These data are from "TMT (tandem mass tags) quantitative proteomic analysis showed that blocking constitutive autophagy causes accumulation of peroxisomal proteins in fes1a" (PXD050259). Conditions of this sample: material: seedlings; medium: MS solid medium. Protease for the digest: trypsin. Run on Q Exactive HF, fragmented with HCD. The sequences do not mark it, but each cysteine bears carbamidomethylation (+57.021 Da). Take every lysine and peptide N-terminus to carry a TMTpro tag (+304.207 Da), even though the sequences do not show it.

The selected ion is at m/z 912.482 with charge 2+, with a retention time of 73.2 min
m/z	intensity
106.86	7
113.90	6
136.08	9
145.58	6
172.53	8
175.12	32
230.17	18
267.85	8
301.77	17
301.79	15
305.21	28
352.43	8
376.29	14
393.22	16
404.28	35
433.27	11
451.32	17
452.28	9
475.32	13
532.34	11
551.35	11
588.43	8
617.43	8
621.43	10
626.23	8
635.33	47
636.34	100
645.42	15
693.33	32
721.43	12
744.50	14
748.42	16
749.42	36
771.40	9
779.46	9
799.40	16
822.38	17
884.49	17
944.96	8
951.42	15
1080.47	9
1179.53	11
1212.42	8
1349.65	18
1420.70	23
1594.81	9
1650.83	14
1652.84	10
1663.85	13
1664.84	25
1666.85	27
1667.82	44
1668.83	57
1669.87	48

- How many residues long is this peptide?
  Length: 14 residues.

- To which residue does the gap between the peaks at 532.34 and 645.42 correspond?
  The gap equals 113.08 and corresponds to leucine or isoleucine (L/I), which has a residue mass of 113.08.

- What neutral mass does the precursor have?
  1822.949 Da, the result of (m/z minus 1.00728) times 2.

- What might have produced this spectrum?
    VAGIVEEEGNEFAR (0.90)

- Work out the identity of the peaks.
  175.12 [y1], 393.22 [y3], 693.33 [y6], 822.38 [y7], 951.42 [y8], 1080.47 [y9], 1179.53 [y10], 1349.65 [y12], 404.28 [b1], 475.32 [b2], 532.34 [b3], 645.42 [b4], 744.50 [b5], 376.29 [a1], 617.43 [a4], 305.21 [cleaved tag]

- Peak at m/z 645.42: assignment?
  That's b4 at m/z 645.42, in other words the first 4 residues (VAGI), charge 1+.

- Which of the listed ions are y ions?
  y1, y3, y6, y7, y8, y9, y10 and y12.

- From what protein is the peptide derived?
  Transmembrane protein (At3g28720, A0A1I9LQC2), residues 469 to 482; number of other genes with the same peptide: 2.